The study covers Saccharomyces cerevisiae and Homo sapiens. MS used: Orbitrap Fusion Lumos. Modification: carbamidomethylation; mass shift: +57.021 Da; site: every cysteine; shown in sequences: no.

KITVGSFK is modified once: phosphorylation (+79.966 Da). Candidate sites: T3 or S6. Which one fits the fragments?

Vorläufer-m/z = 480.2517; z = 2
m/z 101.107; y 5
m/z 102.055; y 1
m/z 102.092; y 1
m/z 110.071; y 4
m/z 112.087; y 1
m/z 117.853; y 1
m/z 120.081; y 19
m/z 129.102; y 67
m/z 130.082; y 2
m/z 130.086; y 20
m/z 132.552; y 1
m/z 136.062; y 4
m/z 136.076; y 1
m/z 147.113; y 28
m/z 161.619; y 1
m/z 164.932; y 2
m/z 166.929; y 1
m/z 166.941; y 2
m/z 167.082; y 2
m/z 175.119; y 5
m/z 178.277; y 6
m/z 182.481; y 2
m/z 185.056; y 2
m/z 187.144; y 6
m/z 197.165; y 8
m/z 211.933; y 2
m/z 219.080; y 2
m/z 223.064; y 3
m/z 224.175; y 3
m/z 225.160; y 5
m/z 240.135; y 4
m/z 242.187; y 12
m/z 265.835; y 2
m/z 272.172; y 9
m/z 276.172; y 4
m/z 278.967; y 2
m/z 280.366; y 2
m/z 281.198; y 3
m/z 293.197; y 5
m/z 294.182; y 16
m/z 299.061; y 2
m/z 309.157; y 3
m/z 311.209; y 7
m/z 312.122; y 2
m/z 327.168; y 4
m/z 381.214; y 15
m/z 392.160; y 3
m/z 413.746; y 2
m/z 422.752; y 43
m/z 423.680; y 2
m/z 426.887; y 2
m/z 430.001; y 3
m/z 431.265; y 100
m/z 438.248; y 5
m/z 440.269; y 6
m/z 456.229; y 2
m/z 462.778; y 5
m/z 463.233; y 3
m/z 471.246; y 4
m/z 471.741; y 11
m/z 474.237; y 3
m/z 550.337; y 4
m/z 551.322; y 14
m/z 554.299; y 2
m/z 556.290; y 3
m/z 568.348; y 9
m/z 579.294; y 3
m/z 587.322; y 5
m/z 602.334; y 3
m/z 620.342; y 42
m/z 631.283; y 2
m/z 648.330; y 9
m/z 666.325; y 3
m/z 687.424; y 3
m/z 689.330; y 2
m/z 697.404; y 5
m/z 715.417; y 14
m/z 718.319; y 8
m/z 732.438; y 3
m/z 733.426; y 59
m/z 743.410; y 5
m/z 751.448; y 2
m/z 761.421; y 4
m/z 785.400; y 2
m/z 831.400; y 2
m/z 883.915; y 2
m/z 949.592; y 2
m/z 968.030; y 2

The observation of y3 at 381.214 and b5 at 579.294 is consistent with T3 and inconsistent with S6. The site is T3: KIT(+79.97)VGSFK.

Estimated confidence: near certain, 99%
Peaks accounted for:
mz,ion
147.113,y1
294.182,y2
381.214,y3
718.319,y6
831.400,y7
242.187,b2
579.294,b5
666.325,b6
129.102,y1-H2O
130.086,y1-NH3
276.172,y2-H2O
620.342,y6-H3PO4
733.426,y7-H3PO4
224.175,b2-H2O
225.160,b2-NH3
568.348,b6-H3PO4
715.417,b7-H3PO4
101.107,a1
431.265,precursor-H3PO4 2+
471.246,precursor-H2O 2+
471.741,precursor-NH3 2+
120.081,Imm-F